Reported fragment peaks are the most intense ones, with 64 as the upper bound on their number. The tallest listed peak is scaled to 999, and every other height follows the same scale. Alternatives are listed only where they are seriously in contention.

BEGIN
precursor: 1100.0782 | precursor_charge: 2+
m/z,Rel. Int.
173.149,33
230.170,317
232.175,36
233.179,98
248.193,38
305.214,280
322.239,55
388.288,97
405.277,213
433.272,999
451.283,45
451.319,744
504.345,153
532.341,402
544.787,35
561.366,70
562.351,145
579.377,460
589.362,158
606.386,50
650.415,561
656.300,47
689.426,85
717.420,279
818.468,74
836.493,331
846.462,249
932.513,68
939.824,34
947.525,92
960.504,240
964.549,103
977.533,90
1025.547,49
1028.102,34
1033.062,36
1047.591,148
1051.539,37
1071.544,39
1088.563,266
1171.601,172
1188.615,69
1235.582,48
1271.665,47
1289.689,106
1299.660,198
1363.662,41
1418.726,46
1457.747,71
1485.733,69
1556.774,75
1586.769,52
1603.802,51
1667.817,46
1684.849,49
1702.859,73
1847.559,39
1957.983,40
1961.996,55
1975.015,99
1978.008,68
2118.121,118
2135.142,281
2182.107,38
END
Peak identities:
  451.319 y1 +K[+304.2071]
  579.377 y2 +Q
  650.415 y3 +A
  836.493 y4 +W
  964.549 y5 +Q
  1667.817 y11
  433.272 b1 +[+304.2071]-Q
  532.341 b2 +V
  589.362 b3 +G
  717.420 b4 +Q
  846.462 b5 +E
  960.504 b6 +N
  1088.563 b7 +Q
  1363.662 b9 +M[+15.9949]Q
  562.351 y2-NH3
  947.525 y5-NH3
  1047.591 y6-CH4SO
  1289.689 y8-CH4SO
  1418.726 y9-CH4SO
  1603.802 y11-CH4SO
  1071.544 b7-NH3
  1171.601 b8-CH4SO
  1299.660 b9-CH4SO
  1485.733 b10-CH4SO
  1556.774 b11-CH4SO
  405.277 a1
  504.345 a2
  561.366 a3
  689.426 a4
  818.468 a5
  932.513 a6
  305.214 intact tag
Plausible peptides:
#1 [+304.2071]-QVGQENQM[+15.9949]QWAQK[+304.2071] | very high
Molecular formula: C82[13C]14H153N23[15N]4O29S | Theoretical neutral mass: 2198.1399 Da | Error: +0.9 ppm | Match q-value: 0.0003 | Protein match: Maleylacetoacetate isomerase (Gstz1, Q9WVL0) | Species: Mus musculus | Observed mass: 2198.142 Da | Order not fixed by the main ion series: none

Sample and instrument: The biological material was derived from Mus musculus. Sample details: strain: C57BL/6J; genotype: wild type; mixed in run: ages 6, 15, 24 and 30 months. The proteins were cleaved with trypsin. Spectrometer: Orbitrap Fusion Lumos.